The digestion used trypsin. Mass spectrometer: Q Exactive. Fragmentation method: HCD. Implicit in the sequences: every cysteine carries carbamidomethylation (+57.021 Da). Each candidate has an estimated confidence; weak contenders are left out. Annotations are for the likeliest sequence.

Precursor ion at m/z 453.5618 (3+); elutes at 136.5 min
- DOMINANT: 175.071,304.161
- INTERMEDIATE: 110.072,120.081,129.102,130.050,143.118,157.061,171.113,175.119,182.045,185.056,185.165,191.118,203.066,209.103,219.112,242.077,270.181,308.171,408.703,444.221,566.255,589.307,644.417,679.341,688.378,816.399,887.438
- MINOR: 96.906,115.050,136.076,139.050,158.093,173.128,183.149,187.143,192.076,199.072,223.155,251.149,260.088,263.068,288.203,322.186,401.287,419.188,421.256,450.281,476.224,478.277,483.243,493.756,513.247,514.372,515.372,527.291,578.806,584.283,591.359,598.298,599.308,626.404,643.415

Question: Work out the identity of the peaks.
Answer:
175.12 → y1 +R
304.16 → y2 +E
419.19 → y3 +D
566.26 → y4 +F
679.34 → y5 +I
816.40 → y6 +H
408.70 → y6++
887.44 → y7 +A
444.22 → y7++
493.76 → y8++ +V
578.81 → y10++ +GL
203.07 → b2 +DS
260.09 → b3 +G
158.09 → y1-NH3
185.06 → b2-H2O
242.08 → b3-H2O
175.07 → a2
143.12 → int. GL-CO
171.11 → int. GL
209.10 → int. AH
223.16 → int. HI-CO
251.15 → int. HI
270.18 → int. GLV
308.17 → int. VAH
322.19 → int. AHI
421.26 → int. LVAH
513.25 → int. HIFD
110.07 → imm(H)
120.08 → imm(F)

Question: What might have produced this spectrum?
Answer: DSGLVAHIFDER
Assignment confidence: 0.99

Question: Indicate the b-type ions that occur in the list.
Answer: b2 and b3.

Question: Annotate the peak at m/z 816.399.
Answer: The annotation at m/z 816.399 is y6, which stands for the last 6 residues (HIFDER), charge 1+.

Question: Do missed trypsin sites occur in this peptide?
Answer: No missed cleavages.